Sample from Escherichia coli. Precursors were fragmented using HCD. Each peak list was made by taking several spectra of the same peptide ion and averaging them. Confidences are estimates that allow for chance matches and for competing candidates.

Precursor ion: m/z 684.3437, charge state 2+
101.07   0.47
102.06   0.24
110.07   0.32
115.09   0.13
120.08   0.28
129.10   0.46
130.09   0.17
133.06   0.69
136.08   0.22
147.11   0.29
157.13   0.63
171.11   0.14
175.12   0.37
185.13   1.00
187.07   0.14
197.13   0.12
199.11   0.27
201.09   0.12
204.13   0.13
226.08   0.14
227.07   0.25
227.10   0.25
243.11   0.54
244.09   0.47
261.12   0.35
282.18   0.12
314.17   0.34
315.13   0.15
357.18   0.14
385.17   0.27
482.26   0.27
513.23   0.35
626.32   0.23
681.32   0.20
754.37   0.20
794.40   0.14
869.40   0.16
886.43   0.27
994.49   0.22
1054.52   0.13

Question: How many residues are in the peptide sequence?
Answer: The peptide has 13 residues.

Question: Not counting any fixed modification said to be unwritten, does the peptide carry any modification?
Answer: The answer is no.

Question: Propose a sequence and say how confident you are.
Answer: LAEPAPTGEQLQN
Estimated confidence: 0.99

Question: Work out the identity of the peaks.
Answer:
- 133.06: y1
- 261.12: y2
- 886.43: y8
- 1054.52: y10
- 185.13: b2
- 314.17: b3
- 482.26: b5
- 994.49: b10
- 243.11: y2-18
- 244.09: y2-17
- 357.18: y3-17
- 869.40: y8-17
- 157.13: a2
- 171.11: PT-28 internal
- 187.07: GE internal
- 199.11: PT internal
- 201.09: AE internal
- 227.10: EP internal
- 315.13: GEQ internal
- 385.17: PTGE internal
- 513.23: PTGEQ internal
- 626.32: PTGEQL internal
- 101.07: imm(Q)
- 102.06: imm(E)

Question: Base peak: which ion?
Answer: The ion b2 accounts for m/z 185.13: the first 2 residues (LA), charge 1+.